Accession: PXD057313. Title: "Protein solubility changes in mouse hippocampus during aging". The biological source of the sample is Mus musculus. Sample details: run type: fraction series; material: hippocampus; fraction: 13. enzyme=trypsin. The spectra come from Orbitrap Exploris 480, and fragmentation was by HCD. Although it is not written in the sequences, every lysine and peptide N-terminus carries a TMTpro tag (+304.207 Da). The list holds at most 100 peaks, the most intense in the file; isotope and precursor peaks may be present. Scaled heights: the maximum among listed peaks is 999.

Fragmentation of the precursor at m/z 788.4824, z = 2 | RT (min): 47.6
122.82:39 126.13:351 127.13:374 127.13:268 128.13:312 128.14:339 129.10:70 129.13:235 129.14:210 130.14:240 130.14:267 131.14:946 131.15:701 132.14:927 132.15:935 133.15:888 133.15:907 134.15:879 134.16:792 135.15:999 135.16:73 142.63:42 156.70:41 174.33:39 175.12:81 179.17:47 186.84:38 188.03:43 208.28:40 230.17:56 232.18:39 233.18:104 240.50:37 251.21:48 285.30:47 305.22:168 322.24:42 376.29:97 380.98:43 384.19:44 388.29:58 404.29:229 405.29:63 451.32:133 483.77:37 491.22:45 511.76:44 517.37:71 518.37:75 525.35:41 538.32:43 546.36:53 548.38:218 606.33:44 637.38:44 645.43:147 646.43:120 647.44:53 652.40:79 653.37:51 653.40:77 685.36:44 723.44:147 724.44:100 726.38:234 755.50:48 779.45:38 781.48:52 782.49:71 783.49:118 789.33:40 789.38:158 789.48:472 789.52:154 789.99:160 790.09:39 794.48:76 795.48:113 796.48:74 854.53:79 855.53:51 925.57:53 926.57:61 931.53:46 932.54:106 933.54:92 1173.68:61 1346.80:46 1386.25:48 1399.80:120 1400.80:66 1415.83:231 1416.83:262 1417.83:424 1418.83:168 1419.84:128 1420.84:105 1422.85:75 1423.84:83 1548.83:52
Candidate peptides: {"VLQHAASNK": "99%"}
Modified residues: only the fixed ones | Elemental formula: C57[13C]14H120N16[15N]4O19 | Theoretical neutral mass: 1574.9390 Da | Mass error: +7.2 ppm | Intensity explained: 68% | Bond coverage: 7 of 8 | Protein match: Ras GTPase-activating-like protein IQGAP2 (Iqgap2, Q3UQ44) | Observed mass: 1574.950 Da | Residues the ladder does not order: S7-N8
Peak labels:
m/z 451.32: y1
m/z 652.40: y3
m/z 723.44: y4
m/z 794.48: y5
m/z 931.53: y6
m/z 404.29: b1
m/z 517.37: b2
m/z 645.43: b3
m/z 782.49: b4
m/z 376.29: a1
m/z 305.22: cleaved tag
m/z 126.13: tag reporter
m/z 127.13: tag reporter
m/z 127.13: tag reporter
m/z 128.13: tag reporter
m/z 128.14: tag reporter
m/z 129.13: tag reporter
m/z 129.14: tag reporter
m/z 130.14: tag reporter
m/z 130.14: tag reporter
m/z 131.14: tag reporter
m/z 131.15: tag reporter
m/z 132.14: tag reporter
m/z 132.15: tag reporter
m/z 133.15: tag reporter
m/z 133.15: tag reporter
m/z 134.15: tag reporter
m/z 134.16: tag reporter
m/z 135.15: tag reporter
m/z 135.16: tag reporter
m/z 405.29: b1 M+1
m/z 646.43: b3 M+1
m/z 647.44: b3 M+2
m/z 724.44: y4 M+1